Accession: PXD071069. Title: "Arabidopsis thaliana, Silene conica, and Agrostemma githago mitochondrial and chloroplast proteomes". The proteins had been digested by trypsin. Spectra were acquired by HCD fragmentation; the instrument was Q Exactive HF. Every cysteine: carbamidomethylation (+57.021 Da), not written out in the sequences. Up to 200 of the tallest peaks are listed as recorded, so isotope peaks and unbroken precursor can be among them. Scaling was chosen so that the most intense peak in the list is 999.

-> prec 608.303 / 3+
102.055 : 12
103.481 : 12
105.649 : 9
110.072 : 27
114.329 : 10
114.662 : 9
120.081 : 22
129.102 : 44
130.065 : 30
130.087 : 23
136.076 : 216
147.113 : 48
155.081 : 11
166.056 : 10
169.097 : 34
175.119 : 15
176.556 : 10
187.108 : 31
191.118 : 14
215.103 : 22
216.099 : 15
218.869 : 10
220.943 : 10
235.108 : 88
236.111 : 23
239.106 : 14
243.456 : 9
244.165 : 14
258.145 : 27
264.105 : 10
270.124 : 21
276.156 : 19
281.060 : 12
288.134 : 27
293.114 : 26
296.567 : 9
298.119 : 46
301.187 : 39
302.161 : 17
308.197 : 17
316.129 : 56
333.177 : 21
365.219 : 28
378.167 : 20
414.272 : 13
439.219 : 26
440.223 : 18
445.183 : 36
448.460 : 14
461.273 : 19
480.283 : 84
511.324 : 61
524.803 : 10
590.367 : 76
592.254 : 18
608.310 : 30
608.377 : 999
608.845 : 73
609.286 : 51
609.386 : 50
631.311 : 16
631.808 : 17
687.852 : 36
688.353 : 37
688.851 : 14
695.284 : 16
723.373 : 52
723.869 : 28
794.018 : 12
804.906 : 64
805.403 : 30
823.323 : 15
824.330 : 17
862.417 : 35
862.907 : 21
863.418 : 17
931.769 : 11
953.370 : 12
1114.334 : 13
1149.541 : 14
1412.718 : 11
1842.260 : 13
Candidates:
#1 VDYAISREQANDKGEK | 99%
Mods: none | Formula: C76H123N23O29 | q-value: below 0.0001 | Order taken from the database: S6-D12
Annotated peaks:
Imm-E	102.055
y1-H2O	129.102
y1-NH3	130.087
Imm-Y	136.076
y1	147.113
a2	187.108
b2	215.103
y2-H2O	258.145
y2	276.156
y3	333.177
b3	378.167
y4	461.273
y11++	631.311
y11++ 13C	631.808
y12++	687.852
y12++ 13C	688.353
y12++ 13C2	688.851
y13++	723.373
y13++ 13C	723.869
y14++	804.906
y14++ 13C	805.403
y15++	862.417